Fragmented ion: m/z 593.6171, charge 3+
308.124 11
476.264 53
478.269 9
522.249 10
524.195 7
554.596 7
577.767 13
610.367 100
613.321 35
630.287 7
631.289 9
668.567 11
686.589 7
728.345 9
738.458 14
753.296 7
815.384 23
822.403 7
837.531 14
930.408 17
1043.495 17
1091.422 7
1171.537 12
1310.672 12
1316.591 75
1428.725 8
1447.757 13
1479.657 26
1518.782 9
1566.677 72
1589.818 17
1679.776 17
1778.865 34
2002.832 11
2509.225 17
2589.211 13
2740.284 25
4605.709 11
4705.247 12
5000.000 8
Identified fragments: 308.124 is int. SYG | 476.264 is y4 | 522.249 is y9++ | 577.767 is y10-H2O++ | 613.321 is y5 | 630.287 is y11++ | 728.345 is y6 | 815.384 is y7 | 930.408 is y8 | 1043.495 is y9 | 1316.591 is y12 | 1479.657 is y13 | 1566.677 is y14 | 1679.776 is y15
Putative peptide: VLSYGSELDSDHPGFR
P(correct): 99%
Other possibilities: -
Modifications: none | Precursor neutral mass: 1777.829 Da

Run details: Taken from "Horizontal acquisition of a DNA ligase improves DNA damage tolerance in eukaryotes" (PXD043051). The biological material was derived from Adineta vaga. The sample: material: whole animal soluble protein extract. Protease: trypsin. Acquired on timsTOF Pro.